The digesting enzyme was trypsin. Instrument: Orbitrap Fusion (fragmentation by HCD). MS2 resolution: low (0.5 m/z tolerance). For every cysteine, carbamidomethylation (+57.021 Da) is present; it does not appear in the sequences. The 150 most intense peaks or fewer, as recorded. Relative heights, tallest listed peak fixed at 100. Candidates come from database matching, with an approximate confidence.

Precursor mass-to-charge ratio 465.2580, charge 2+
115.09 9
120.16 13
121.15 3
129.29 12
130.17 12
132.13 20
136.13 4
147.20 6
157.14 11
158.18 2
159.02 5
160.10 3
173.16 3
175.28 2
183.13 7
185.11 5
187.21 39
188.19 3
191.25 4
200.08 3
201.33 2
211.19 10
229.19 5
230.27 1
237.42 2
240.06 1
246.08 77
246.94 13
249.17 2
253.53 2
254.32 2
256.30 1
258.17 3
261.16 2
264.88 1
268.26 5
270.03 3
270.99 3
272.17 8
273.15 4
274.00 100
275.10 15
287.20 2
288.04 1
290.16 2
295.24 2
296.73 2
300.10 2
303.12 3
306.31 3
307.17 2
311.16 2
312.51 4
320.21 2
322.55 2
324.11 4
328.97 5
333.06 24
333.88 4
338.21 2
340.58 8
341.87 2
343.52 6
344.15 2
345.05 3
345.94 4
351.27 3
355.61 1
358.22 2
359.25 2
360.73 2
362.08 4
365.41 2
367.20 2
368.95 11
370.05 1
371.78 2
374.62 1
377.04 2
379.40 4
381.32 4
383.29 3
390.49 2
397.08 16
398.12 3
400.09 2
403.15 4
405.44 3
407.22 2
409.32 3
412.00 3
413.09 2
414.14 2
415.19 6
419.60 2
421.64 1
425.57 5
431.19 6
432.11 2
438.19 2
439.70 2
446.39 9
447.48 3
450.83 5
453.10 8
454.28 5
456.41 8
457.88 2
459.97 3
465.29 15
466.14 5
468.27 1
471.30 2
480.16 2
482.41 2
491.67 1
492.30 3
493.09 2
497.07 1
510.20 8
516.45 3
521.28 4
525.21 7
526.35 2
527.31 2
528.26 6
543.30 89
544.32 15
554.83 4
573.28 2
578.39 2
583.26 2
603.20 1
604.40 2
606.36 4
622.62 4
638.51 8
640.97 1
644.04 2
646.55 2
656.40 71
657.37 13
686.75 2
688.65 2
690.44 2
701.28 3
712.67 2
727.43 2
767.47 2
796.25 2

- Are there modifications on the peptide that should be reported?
  No reportable modification.

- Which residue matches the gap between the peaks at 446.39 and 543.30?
  For a gap of 96.91, the match is proline (P), with residue mass 97.05.

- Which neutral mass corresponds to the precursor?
  928.501 Da, obtained as 2 × (m/z − 1.00728).

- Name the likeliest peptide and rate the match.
  SWLPLGEK, high

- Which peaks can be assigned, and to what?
  y1 = 147.20; y3 = 333.06; y4 = 446.39; y5 = 543.30; y5^2 = 272.17; y6 = 656.40; b2 = 274.00; y1-17 = 130.17; a2 = 246.08; W immonium = 159.02; y4 isotope = 447.48; y5 isotope = 544.32; y6 isotope = 657.37